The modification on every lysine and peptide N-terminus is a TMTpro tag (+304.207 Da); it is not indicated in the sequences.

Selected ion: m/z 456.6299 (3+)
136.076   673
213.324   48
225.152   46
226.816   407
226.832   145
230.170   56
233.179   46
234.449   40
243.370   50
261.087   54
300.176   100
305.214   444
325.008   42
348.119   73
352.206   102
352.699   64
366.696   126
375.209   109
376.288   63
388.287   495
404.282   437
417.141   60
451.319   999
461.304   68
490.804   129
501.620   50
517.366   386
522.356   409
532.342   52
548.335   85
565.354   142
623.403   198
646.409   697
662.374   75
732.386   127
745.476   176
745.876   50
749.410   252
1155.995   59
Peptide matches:
1) VIEVTAK | 98%
Modifications: only the fixed ones | Molecular formula: C50[13C]14H112N10[15N]4O17 | Monoisotopic mass: 1366.8681 Da | Error: -0.2 ppm | Explained intensity: 50% | Source protein: AsmA-like C-terminal domain-containing protein (Bd2199, Q6ML23) | Protein positions: 208-214 | Species: Bdellovibrio bacteriovorus | Observed mass: 1366.868 Da
Marked peaks: 305.21 tag ion | 376.29 a1 | 404.28 b1 | 451.32 y1 | 517.37 b2 | 522.36 y2 | 623.40 y3 | 646.41 b3 | 745.48 b4

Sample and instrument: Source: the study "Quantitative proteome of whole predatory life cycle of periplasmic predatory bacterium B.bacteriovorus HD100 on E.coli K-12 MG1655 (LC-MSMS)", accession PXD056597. The sample was prepared from Bdellovibrio bacteriovorus HD100. Recorded for this sample: strain: HD100 and K-12 MG1655; material: cell pellet; genotype: wild type; medium: Ca/HEPES buffer. Proteins were cut into peptides with trypsin. The instrument in this experiment was Orbitrap Fusion Lumos.